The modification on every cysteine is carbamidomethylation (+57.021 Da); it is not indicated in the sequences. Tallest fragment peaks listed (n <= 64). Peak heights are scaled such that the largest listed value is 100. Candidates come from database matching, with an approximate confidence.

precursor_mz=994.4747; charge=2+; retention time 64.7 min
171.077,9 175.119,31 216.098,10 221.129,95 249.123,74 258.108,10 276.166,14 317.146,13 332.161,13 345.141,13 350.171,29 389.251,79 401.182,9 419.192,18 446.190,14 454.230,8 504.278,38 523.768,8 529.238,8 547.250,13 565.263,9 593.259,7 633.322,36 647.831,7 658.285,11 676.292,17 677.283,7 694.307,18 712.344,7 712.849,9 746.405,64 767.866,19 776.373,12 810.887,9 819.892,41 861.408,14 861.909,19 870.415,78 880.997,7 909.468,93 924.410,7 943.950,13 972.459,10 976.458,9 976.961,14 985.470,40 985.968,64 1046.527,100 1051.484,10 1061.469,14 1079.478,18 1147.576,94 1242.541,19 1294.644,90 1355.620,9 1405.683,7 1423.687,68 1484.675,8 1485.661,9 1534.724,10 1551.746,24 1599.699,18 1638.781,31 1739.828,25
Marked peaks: y1 175.12, y2 276.17, y3 389.25, y4 504.28, y5 633.32, y6 746.41, y7 909.47, y8 1046.53, y8++ 523.77, y9 1147.58, y10 1294.64, y10++ 647.83, y11 1423.69, y11++ 712.34, y12 1551.75, y12++ 776.37, y13 1638.78, y13++ 819.89, y14 1739.83, y14++ 870.42, y15++ 943.95, b2 249.12, b3 350.17, b5 565.26, b6 694.31, b9 1079.48, b10 1242.54, b11 1355.62, b12 1484.68, b13 1599.70, y11-H2O 1405.68, y12-NH3 1534.72, y12-NH3++ 767.87, y13-H2O++ 810.89, y14-H2O++ 861.41, y14-NH3++ 861.91, b3-H2O 332.16, b4-H2O 419.19, b5-H2O 547.25, b6-H2O 676.29, b6-NH3 677.28, b8-H2O 924.41, b9-H2O 1061.47, a2 221.13, a9 1051.48, parent-H2O++ 985.47, parent-NH3++ 985.97, internal SQ 216.10, internal QE 258.11, internal TSQ 317.15, internal SQE 345.14, internal TSQE 446.19, y11++ isotope 712.85, b12 isotope 1485.66
Interpretation: TFTSQEFTHYLEDLTR, probability 99%
Formula: C89H130N22O30 | Calculated monoisotopic mass: 1986.9323 Da | Precursor error: +1.3 ppm | Matched intensity: 95% | Backbone bonds with an ion: 15 of 15 | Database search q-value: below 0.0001 | Protein's organism: Photorhabdus laumondii

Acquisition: Sample organism: Photorhabdus laumondii. The study examines how the Hfq-dependent small RNA ArcZ controls specialized metabolite production in entomopathogenic bacteria by base-pairing with the mRNA of the repressor HexA. Label-free proteomics of bacterial cell pellets was used alongside transcriptomics to describe the regulon. The proteins were cleaved with trypsin. Instrument = Q Exactive.